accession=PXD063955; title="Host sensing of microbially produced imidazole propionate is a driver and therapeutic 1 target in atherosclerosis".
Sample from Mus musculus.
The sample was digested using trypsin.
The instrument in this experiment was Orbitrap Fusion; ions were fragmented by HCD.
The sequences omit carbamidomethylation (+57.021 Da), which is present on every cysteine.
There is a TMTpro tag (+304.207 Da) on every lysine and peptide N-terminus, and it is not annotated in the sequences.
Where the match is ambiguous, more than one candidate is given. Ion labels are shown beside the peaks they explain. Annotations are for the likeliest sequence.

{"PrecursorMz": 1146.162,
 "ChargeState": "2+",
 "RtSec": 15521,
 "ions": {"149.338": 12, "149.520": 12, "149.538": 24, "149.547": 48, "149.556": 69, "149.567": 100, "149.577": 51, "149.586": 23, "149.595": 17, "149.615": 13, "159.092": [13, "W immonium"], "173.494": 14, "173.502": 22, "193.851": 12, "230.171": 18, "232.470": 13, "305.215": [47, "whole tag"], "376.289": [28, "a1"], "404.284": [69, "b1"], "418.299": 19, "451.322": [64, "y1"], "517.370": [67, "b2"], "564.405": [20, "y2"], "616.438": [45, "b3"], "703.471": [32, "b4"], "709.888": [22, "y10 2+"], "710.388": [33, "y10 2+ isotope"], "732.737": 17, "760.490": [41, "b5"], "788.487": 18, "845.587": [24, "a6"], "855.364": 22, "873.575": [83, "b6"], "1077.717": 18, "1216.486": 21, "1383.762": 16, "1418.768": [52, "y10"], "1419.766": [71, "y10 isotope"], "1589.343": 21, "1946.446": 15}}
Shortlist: {"VLVSGLPPSGSWQDLK": "99%"}
PTMs: only the fixed ones
Molecular formula: C93[13C]14H173N21[15N]4O29
Calculated monoisotopic mass: 2290.3182 Da
Explained intensity: 54%
Bonds covered: 8 of 15
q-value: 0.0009
From protein: Serine/arginine-rich splicing factor 9 (Srsf9, Q9D0B0)
Protein positions: 114-129
Neutral mass: 2290.309 Da
Order not shown by the fragments: P7-D14